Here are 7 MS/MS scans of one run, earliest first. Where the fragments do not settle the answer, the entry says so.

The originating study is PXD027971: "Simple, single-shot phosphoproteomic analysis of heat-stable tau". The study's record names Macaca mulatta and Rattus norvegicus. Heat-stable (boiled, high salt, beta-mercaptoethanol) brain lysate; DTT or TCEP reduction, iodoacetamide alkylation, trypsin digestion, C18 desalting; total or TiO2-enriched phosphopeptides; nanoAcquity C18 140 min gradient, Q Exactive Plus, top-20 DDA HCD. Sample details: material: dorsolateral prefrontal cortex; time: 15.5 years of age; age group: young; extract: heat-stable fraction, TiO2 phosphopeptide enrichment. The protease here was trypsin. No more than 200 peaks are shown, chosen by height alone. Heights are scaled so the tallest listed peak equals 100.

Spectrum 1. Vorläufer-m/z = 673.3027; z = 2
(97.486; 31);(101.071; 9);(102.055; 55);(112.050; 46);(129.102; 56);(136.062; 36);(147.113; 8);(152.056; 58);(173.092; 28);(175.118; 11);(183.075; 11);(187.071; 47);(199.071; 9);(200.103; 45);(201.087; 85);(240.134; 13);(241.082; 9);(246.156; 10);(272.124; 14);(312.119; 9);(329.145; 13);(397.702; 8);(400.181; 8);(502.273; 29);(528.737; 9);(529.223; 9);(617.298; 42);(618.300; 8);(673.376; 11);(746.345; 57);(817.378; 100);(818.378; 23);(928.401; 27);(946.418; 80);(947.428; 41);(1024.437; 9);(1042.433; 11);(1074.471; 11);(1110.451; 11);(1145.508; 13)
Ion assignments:
101.071 → imm(Q)
102.055 → imm(E)
173.092 → a2
175.118 → y1
183.075 → b2-H2O
200.103 → int. AQ
201.087 → b2
246.156 → y2
272.124 → b3
329.145 → int. EAQ
400.181 → b4
502.273 → y4
528.737 → y9-H2O^2+
529.223 → b5
617.298 → y5
618.300 → y5 13C
746.345 → y6
817.378 → y7
818.378 → y7 13C
928.401 → y8-H2O
946.418 → y8
947.428 → y8 13C
1074.471 → y9
1145.508 → y10
What it could be:
1. AEAQEAEDQQAR (confident, 99%)
Formula: C52H84N18O24
Order not fixed by the main ion series: A1-E2

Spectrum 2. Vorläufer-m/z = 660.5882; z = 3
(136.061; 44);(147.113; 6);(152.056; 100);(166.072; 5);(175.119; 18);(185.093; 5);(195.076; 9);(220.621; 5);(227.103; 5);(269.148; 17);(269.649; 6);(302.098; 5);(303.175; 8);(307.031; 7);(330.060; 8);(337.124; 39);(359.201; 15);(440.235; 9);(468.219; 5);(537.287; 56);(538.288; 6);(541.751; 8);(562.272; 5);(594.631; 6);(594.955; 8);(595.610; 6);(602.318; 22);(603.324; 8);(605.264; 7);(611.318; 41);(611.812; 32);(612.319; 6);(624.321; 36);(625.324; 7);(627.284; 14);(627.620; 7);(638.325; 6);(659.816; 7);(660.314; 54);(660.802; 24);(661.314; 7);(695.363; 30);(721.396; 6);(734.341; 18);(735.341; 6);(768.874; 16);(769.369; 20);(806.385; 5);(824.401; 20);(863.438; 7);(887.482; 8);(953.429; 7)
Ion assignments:
175.119 → y1
220.621 → y3^2+
269.148 → y4^2+
269.649 → y4^2+ 13C
303.175 → y2
440.235 → y3
468.219 → y8-H2O^2+
537.287 → y4
538.288 → y4 13C
541.751 → y9^2+
624.321 → y5
625.324 → y5 13C
695.363 → y6
806.385 → y7-H2O
824.401 → y7
953.429 → y8
What it could be:
1. LSEHS(+79.97)S(+79.97)PEEEASPHQR (tentative, 60%)
2. LS(+79.97)EHSS(+79.97)PEEEASPHQR (doubtful, 25%)
3. LS(+79.97)EHS(+79.97)SPEEEASPHQR (doubtful, 15%)
Source protein: Protein phosphatase 1 regulatory subunit 1B (PPP1R1B, A0A5F8AVN2)

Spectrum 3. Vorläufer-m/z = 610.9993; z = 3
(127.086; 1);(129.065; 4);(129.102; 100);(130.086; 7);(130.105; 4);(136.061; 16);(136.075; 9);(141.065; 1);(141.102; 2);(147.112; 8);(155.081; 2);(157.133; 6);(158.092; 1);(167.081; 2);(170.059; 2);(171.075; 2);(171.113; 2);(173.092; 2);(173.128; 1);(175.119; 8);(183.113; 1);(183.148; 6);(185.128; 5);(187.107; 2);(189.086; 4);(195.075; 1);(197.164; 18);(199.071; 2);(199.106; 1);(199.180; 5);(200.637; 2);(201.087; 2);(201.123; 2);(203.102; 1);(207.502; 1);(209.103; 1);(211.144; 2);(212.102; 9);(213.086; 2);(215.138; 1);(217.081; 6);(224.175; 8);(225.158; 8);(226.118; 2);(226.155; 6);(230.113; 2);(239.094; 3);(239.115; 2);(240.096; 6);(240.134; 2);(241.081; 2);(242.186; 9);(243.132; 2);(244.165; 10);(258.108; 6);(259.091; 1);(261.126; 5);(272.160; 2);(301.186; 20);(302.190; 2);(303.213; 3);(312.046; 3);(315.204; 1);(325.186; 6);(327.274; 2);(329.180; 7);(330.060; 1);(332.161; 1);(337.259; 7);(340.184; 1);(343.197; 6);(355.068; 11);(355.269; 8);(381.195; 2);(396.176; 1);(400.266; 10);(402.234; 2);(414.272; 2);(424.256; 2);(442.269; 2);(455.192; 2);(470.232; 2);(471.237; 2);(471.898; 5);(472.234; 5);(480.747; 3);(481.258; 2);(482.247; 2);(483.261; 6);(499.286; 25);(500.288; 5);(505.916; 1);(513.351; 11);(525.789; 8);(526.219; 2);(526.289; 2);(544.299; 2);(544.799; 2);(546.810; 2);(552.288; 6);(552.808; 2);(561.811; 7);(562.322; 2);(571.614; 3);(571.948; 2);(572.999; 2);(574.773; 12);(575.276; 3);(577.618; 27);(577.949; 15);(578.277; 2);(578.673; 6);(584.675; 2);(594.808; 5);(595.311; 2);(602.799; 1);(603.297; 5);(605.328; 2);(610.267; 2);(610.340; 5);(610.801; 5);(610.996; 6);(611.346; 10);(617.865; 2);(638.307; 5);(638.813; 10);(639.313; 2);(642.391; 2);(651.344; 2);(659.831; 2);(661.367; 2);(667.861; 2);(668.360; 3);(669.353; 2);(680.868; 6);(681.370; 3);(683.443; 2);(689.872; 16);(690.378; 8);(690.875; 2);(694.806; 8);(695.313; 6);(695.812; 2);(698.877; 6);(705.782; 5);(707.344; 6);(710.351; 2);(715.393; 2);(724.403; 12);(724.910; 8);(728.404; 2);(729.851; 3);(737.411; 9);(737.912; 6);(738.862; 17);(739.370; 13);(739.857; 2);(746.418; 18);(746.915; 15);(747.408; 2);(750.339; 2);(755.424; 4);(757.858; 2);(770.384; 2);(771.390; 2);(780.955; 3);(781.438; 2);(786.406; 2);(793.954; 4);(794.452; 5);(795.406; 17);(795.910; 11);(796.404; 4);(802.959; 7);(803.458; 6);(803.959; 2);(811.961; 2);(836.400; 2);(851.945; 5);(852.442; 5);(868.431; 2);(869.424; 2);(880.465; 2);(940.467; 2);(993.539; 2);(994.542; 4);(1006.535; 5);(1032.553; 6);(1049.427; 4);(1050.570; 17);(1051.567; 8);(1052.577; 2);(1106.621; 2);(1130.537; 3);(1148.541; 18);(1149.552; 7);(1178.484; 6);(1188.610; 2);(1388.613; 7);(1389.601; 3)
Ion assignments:
129.102 → y1-H2O
130.086 → y1-NH3
130.105 → y1-H2O 13C
147.112 → y1
212.102 → int. GTA-H2O
224.175 → b2-H2O
225.158 → b2-NH3
226.155 → y2-H2O
230.113 → int. GTA
242.186 → b2
244.165 → y2
272.160 → int. IGT
301.186 → y3
302.190 → y3 13C
325.186 → int. VPQ
327.274 → a3
329.180 → int. GTAV
337.259 → b3-H2O
343.197 → int. IGTA
355.269 → b3
402.234 → y4
499.286 → y5
500.288 → y5 13C
525.789 → y10-H3PO4^2+
526.289 → y10-H3PO4^2+ 13C
574.773 → y10^2+
575.276 → y10^2+ 13C
605.328 → p-NH3^3+
610.996 → p^3+
617.865 → b12-H3PO4^2+
659.831 → y12^2+
661.367 → y13-H3PO4^2+
669.353 → y7-H3PO4
683.443 → b7
689.872 → y14-H3PO4^2+
690.378 → y14-H3PO4^2+ 13C
690.875 → y14-H3PO4^2+ 13C2
710.351 → y13^2+
729.851 → y14-H2O^2+
738.862 → y14^2+
739.370 → y14^2+ 13C
746.418 → y15-H3PO4^2+
746.915 → y15-H3PO4^2+ 13C
786.406 → y15-H2O^2+
793.954 → b16-H3PO4^2+
794.452 → b16-H3PO4^2+ 13C
795.406 → y15^2+
795.910 → y15^2+ 13C
802.959 → y16-H3PO4^2+
803.458 → y16-H3PO4^2+ 13C
803.959 → y16-H3PO4^2+ 13C2
851.945 → y16^2+
852.442 → y16^2+ 13C
1050.570 → y10-H3PO4
1051.567 → y10-H3PO4 13C
1052.577 → y10-H3PO4 13C2
1130.537 → y10-H2O
1148.541 → y10
1149.552 → y10 13C
What it could be:
1. KLIGTAVPQRTS(+79.97)PTGPK (fairly confident, 90%)
2. KLIGTAVPQRT(+79.97)SPTGPK (doubtful, 10%)
Formula: C77H136N23O26P
Order not fixed by the main ion series: A6-V7, P8-S12

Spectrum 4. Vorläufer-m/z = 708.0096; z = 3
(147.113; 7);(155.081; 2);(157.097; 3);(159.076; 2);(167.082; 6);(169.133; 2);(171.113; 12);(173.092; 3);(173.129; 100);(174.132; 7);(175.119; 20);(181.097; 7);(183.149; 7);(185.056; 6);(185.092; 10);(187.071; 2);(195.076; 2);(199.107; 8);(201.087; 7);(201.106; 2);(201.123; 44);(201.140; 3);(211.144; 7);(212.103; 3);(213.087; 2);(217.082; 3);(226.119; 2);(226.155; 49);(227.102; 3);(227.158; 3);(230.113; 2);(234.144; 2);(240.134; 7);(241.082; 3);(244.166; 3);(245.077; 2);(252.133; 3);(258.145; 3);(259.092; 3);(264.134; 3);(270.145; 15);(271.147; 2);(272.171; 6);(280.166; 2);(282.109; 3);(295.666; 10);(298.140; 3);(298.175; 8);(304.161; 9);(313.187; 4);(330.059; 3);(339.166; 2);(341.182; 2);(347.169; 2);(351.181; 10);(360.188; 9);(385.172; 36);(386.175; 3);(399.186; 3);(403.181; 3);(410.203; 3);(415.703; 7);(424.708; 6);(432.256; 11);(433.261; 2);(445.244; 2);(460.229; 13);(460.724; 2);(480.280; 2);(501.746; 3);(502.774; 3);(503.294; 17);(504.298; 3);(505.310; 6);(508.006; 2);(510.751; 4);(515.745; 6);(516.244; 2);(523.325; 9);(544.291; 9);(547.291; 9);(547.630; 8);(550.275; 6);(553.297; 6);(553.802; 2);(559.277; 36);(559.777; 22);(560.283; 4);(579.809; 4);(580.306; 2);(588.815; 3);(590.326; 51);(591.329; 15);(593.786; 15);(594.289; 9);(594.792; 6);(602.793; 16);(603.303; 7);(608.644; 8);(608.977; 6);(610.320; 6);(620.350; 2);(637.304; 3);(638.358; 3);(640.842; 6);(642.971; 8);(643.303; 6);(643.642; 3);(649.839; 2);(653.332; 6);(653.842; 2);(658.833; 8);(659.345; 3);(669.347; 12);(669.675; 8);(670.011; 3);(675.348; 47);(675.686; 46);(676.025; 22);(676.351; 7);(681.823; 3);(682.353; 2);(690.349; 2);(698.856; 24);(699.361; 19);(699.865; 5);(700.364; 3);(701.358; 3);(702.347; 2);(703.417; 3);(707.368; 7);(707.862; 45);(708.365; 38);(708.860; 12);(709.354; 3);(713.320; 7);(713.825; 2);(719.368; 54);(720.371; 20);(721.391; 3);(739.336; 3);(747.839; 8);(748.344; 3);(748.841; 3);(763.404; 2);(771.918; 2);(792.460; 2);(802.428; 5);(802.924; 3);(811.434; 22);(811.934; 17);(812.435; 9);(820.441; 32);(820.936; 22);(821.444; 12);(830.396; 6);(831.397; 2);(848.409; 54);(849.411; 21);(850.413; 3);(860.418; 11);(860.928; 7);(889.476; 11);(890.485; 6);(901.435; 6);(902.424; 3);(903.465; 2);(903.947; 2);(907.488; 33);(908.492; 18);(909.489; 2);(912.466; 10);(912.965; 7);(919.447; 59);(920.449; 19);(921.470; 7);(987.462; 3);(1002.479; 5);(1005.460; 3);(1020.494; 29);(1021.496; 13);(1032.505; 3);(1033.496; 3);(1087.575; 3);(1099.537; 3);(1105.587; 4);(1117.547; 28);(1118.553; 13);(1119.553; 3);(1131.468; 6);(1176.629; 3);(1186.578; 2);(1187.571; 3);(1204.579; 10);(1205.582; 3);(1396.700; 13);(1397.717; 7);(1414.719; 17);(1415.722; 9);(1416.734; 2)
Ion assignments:
155.081 → int. TA-H2O
157.097 → int. SP-CO
159.076 → int. SA
167.082 → int. SP-H2O
171.113 → int. PT-CO
173.092 → int. TA
173.129 → a2
174.132 → a2 13C
175.119 → y1
181.097 → int. PT-H2O
183.149 → int. PL-CO
185.092 → int. SP
199.107 → int. PT
201.087 → int. AE
201.123 → b2
211.144 → int. PL
213.087 → int. DP
217.082 → int. ES
226.155 → int. PK
227.158 → int. PK 13C
240.134 → int. KE-H2O
241.082 → int. EE-H2O
258.145 → int. KE
259.092 → int. EE
270.145 → b3-H3PO4
271.147 → b3-H3PO4 13C
280.166 → int. PLS-H2O
295.666 → y5^2+
298.175 → int. PLS
304.161 → y2
341.182 → int. DPK
351.181 → y6-H2O^2+
360.188 → y6^2+
385.172 → b4-H3PO4
386.175 → b4-H3PO4 13C
399.186 → int. PTAE
403.181 → b7^2+
415.703 → y7-H2O^2+
424.708 → y7^2+
432.256 → y3
433.261 → y3 13C
460.229 → y8^2+
501.746 → y9-H2O^2+
502.774 → b10-H3PO4^2+
503.294 → y4
504.298 → y4 13C
510.751 → y9^2+
523.325 → int. PKPLS
550.275 → y10-H2O^2+
553.297 → b11-H3PO4^2+
553.802 → b11-H3PO4^2+ 13C
559.277 → y10^2+
559.777 → y10^2+ 13C
560.283 → y10^2+ 13C2
588.815 → b12-H3PO4^2+
590.326 → y5
591.329 → y5 13C
593.786 → y11-H2O^2+
594.289 → y11-H2O^2+ 13C
594.792 → y11-H2O^2+ 13C2
602.793 → y11^2+
610.320 → b6-H3PO4
653.332 → b13-H3PO4^2+
675.348 → p-H3PO4^3+
675.686 → p-H3PO4^3+ 13C
676.025 → p-H3PO4^3+ 13C2
698.856 → y13-H2O^2+
699.361 → y13-H2O^2+ 13C
699.865 → y13-H2O^2+ 13C2
700.364 → y13-H2O^2+ 13C3
701.358 → y6-H2O
702.347 → y6-NH3
719.368 → y6
720.371 → y6 13C
811.434 → y15-H2O^2+
811.934 → y15-H2O^2+ 13C
812.435 → y15-H2O^2+ 13C2
820.441 → y15^2+
820.936 → y15^2+ 13C
821.444 → y15^2+ 13C2
830.396 → y7-H2O
831.397 → y7-H2O 13C
848.409 → y7
849.411 → y7 13C
850.413 → y7 13C2
901.435 → y8-H2O
902.424 → y8-NH3
907.488 → b9-H3PO4
908.492 → b9-H3PO4 13C
909.489 → b9-H3PO4 13C2
912.466 → y17-H3PO4^2+
912.965 → y17-H3PO4^2+ 13C
919.447 → y8
920.449 → y8 13C
987.462 → b9-H2O
1002.479 → y9-H2O
1005.460 → b9
1020.494 → y9
1021.496 → y9 13C
1099.537 → y10-H2O
1105.587 → b11-H3PO4
1117.547 → y10
1118.553 → y10 13C
1119.553 → y10 13C2
1176.629 → b12-H3PO4
1186.578 → y11-H2O
1204.579 → y11
1205.582 → y11 13C
1396.700 → y13-H2O
1414.719 → y13
1415.722 → y13 13C
1416.734 → y13 13C2
What it could be:
1. SLS(+79.97)DPKPLSPTAEESAKER (tentative, 50%)
2. SLSDPKPLS(+79.97)PTAEESAKER (tentative, 45%)

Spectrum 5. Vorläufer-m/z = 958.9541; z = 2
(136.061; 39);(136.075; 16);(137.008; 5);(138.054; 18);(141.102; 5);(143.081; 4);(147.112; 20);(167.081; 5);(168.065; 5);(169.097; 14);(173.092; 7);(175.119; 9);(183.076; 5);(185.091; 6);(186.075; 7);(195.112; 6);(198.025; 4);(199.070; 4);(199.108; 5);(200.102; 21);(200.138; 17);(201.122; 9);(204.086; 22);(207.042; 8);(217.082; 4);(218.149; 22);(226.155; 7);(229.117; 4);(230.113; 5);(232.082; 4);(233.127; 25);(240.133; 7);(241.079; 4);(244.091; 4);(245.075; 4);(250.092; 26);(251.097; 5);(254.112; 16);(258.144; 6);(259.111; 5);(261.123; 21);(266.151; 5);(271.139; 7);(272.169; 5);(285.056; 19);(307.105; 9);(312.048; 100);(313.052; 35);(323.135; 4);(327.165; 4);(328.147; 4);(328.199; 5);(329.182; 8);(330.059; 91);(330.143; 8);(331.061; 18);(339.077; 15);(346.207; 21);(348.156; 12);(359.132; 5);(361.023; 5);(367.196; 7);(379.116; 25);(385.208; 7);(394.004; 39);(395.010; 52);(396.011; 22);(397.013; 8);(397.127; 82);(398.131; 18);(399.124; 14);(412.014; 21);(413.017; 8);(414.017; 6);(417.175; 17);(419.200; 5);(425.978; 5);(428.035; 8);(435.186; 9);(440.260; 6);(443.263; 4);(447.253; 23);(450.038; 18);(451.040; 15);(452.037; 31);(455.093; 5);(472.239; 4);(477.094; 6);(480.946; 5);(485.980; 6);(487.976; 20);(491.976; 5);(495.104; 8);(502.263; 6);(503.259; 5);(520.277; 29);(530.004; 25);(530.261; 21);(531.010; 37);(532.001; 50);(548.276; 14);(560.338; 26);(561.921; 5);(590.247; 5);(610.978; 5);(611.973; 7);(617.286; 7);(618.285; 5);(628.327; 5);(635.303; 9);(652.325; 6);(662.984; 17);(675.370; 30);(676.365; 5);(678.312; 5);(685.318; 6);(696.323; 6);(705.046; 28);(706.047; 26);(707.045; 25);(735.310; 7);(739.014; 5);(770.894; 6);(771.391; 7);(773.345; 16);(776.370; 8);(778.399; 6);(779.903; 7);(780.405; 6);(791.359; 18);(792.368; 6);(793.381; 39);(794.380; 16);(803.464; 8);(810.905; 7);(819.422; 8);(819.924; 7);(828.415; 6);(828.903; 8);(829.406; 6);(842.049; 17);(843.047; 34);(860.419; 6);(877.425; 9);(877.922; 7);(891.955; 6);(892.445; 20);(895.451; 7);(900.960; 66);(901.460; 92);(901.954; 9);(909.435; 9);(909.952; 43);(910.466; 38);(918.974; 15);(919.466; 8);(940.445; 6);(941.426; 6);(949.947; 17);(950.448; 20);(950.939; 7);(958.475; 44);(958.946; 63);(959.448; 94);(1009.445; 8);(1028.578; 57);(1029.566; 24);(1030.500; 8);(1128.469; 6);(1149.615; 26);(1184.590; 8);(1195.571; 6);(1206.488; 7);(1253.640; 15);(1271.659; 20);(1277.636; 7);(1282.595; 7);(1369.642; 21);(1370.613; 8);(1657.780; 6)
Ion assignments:
136.075 → imm(Y)
147.112 → y1
200.138 → y2-H2O
201.122 → y2-NH3
218.149 → y2
233.127 → a2
261.123 → b2
328.199 → y3-H2O
329.182 → y3-NH3
330.143 → b3-H2O
346.207 → y3
348.156 → b3
385.208 → int. PSSI
417.175 → b4-H2O
435.186 → b4
447.253 → y4
472.239 → int. PSSIS
520.277 → a5
530.261 → b5-H2O
548.276 → b5
560.338 → y5
617.286 → b6-H2O
618.285 → b6-H2O 13C
635.303 → b6
675.370 → y6
685.318 → y12^2+
776.370 → y14-H2O^2+
779.903 → y15-H3PO4^2+
780.405 → y15-H3PO4^2+ 13C
791.359 → b8-H3PO4
792.368 → b8-H3PO4 13C
803.464 → y7
828.903 → y15^2+
829.406 → y15^2+ 13C
877.425 → y16^2+
877.922 → y16^2+ 13C
909.952 → p-H3PO4^2+
949.947 → p-H2O^2+
950.448 → p-H2O^2+ 13C
1028.578 → y9
1195.571 → y10
1271.659 → y12-H3PO4
1282.595 → y11
1369.642 → y12
What it could be:
1. YPSSISSS(+79.97)PQKDLTQAK (leaning, 80%)
2. YPSSISS(+79.97)SPQKDLTQAK (doubtful, 15%)

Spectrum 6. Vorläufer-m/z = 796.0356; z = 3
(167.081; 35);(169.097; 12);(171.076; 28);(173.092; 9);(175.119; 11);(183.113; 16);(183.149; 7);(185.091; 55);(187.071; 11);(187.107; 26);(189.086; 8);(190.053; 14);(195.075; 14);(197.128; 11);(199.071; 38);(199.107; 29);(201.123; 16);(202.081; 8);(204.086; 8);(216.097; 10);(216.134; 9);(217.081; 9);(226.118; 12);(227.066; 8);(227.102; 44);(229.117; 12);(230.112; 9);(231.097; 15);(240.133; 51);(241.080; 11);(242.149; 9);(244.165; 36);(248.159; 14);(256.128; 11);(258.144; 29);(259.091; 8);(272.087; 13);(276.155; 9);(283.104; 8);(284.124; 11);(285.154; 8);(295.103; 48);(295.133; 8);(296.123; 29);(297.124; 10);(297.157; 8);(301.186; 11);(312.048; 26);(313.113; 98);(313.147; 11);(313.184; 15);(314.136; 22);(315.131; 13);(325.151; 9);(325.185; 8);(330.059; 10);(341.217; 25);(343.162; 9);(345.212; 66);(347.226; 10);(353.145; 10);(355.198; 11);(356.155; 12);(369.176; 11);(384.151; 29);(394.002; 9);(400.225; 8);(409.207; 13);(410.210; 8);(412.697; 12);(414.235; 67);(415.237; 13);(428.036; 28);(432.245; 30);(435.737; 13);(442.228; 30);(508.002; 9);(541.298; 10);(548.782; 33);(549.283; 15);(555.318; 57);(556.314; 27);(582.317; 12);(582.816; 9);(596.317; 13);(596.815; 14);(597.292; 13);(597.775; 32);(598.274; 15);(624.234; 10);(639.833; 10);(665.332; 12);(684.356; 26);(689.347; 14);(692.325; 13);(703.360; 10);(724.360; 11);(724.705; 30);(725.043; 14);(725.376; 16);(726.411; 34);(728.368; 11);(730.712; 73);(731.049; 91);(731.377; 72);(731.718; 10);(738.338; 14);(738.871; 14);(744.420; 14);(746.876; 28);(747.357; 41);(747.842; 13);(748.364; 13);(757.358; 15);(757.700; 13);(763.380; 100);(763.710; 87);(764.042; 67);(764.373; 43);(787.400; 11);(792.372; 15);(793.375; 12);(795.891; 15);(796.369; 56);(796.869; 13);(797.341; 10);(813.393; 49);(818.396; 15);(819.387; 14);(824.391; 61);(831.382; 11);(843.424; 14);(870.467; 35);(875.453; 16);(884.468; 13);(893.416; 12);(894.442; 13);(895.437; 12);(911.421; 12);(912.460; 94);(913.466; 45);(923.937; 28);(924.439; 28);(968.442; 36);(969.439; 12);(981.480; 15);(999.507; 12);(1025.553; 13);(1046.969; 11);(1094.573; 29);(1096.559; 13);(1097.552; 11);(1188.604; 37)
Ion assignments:
167.081 → b2-H2O
185.091 → b2
187.071 → int. EG
199.107 → int. PT
201.123 → int. EV-CO
216.134 → int. SK
227.102 → int. PE
229.117 → int. EV
231.097 → int. EE-CO
240.133 → int. EK-H2O
241.080 → int. EE-H2O
248.159 → y2
258.144 → int. EK
259.091 → int. EE
284.124 → int. PEG
296.123 → b3-H2O
297.124 → b3-H2O 13C
313.184 → int. PSK
314.136 → b3
345.212 → y3
355.198 → int. PEK
412.697 → y7^2+
414.235 → y4-H3PO4
415.237 → y4-H3PO4 13C
435.737 → y9-H3PO4^2+
442.228 → b4
548.782 → y11-H3PO4^2+
549.283 → y11-H3PO4^2+ 13C
555.318 → b5
596.317 → b11-H3PO4^2+
596.815 → b11-H3PO4^2+ 13C
597.775 → y11^2+
598.274 → y11^2+ 13C
684.356 → b6
689.347 → b13-H3PO4^2+
726.411 → y7-H3PO4
738.338 → b13^2+
763.380 → p-H3PO4^3+
763.710 → p-H3PO4^3+ 13C
764.042 → p-H3PO4^3+ 13C2
764.373 → p-H3PO4^3+ 13C3
813.393 → b7
824.391 → y7
870.467 → y9-H3PO4
884.468 → a8
893.416 → y8-H2O
894.442 → b8-H2O
911.421 → y8
912.460 → b8
913.466 → b8 13C
923.937 → y17-H3PO4^2+
924.439 → y17-H3PO4^2+ 13C
968.442 → y9
969.439 → y9 13C
999.507 → y10-H3PO4
1025.553 → b9
1094.573 → b10-H3PO4
1096.559 → y11-H3PO4
What it could be:
1. SPEKIEEVLS(+79.97)PEGSPSKS(+79.97)PTK (leaning, 70%)
2. SPEKIEEVLS(+79.97)PEGSPS(+79.97)KSPTK (doubtful, 25%)

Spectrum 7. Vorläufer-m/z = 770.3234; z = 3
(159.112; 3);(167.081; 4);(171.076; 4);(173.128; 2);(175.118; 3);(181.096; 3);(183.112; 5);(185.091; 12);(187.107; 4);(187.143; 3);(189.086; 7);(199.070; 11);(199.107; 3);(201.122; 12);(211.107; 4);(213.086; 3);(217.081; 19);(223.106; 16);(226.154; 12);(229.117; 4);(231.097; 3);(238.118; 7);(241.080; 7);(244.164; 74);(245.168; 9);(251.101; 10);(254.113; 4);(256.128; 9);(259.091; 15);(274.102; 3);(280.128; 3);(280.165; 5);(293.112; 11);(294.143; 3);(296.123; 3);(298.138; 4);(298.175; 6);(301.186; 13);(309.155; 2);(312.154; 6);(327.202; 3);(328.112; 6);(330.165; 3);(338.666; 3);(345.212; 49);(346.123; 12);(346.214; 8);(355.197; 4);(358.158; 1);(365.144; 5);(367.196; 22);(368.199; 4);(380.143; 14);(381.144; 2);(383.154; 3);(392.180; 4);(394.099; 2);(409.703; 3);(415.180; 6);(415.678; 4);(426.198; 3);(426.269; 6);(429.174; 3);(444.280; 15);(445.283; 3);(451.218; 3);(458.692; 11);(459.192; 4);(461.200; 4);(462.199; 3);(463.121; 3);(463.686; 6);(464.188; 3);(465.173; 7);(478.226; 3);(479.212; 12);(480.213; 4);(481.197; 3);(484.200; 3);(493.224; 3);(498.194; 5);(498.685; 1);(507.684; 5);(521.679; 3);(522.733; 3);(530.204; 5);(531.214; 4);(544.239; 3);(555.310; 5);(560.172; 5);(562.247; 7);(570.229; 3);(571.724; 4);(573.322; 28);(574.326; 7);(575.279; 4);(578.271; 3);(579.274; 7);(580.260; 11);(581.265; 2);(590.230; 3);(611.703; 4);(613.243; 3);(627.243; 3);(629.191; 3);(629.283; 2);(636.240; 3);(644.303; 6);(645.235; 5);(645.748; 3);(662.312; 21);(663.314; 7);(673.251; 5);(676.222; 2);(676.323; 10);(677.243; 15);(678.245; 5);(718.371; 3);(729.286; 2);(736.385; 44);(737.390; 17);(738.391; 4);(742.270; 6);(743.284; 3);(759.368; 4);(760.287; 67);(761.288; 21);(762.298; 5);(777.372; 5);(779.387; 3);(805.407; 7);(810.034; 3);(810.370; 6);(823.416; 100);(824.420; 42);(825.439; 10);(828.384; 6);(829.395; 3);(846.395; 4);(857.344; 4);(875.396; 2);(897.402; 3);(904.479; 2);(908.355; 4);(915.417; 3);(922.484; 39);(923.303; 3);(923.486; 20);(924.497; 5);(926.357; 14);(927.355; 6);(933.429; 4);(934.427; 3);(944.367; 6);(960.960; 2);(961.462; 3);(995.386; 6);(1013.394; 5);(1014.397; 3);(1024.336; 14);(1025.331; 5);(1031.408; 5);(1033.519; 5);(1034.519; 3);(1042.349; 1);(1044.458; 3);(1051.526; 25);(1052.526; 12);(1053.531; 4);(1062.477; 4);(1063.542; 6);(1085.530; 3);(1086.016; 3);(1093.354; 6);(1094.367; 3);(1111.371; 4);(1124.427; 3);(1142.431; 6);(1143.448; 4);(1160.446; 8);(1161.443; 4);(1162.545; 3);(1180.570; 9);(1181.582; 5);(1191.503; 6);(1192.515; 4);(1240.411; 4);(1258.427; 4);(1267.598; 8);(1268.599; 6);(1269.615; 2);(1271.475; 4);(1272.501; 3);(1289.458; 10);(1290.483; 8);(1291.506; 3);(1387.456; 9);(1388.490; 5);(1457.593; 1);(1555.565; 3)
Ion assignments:
159.112 → int. VS-CO
167.081 → b2-H2O
173.128 → int. VT-CO
181.096 → int. TP-H2O
183.112 → int. VT-H2O
185.091 → b2
187.107 → int. VS
189.086 → int. SE-CO
199.070 → int. SE-H2O
199.107 → int. TP
201.122 → int. VT
211.107 → int. EV-H2O
213.086 → int. PD
217.081 → int. SE
223.106 → int. SY-CO
226.154 → y2-H2O
229.117 → int. EV
231.097 → int. EE-CO
241.080 → int. EE-H2O
244.164 → y2
245.168 → y2 13C
251.101 → int. SY
259.091 → int. EE
280.165 → b3-H2O
293.112 → int. YE
298.175 → b3
312.154 → int. EVT-H2O
327.202 → y3-H2O
328.112 → int. SEE-H2O
330.165 → int. EVT
345.212 → y3
346.123 → int. SEE
346.214 → y3 13C
358.158 → int. EEV
367.196 → b4-H3PO4
368.199 → b4-H3PO4 13C
380.143 → int. SYE
381.144 → int. SYE 13C
392.180 → int. YEV
394.099 → int. PDT(+79.97)
426.269 → y4-H2O
444.280 → y4
445.283 → y4 13C
465.173 → b4
479.212 → int. EVSY
480.213 → int. EVSY 13C
493.224 → int. YEVT
530.204 → int. PSSEE
555.310 → y5-H2O
573.322 → y5
574.326 → y5 13C
579.274 → b6-H3PO4
718.371 → y6-H2O
736.385 → y6
737.390 → y6 13C
738.391 → y6 13C2
760.287 → b7-H3PO4
761.288 → b7-H3PO4 13C
762.298 → b7-H3PO4 13C2
805.407 → y7-H2O
823.416 → y7
824.420 → y7 13C
857.344 → b8-H3PO4
904.479 → y8-H2O
922.484 → y8
923.486 → y8 13C
924.497 → y8 13C2
944.367 → b9-H3PO4
1024.336 → b9-H2O
1025.331 → b9-H2O 13C
1031.408 → b10-H3PO4
1033.519 → y9-H2O
1034.519 → y9-H2O 13C
1042.349 → b9
1051.526 → y9
1052.526 → y9 13C
1053.531 → y9 13C2
1062.477 → y19-H3PO4^2+
1111.371 → b10-H2O
1160.446 → b11-H3PO4
1161.443 → b11-H3PO4 13C
1180.570 → y10
1181.582 → y10 13C
1240.411 → b11-H2O
1258.427 → b11
1267.598 → y11
1268.599 → y11 13C
1387.456 → b12
1555.565 → b14-H2O
What it could be:
1. SPLS(+79.97)PDT(+79.97)PSSEEVSYEVTPK (fairly confident, 85%)
2. S(+79.97)PLSPDT(+79.97)PSSEEVSYEVTPK (doubtful, 10%)
Formula: C93H147N21O43P2
Order not fixed by the main ion series: S1-P2, P5-S9, P19-K20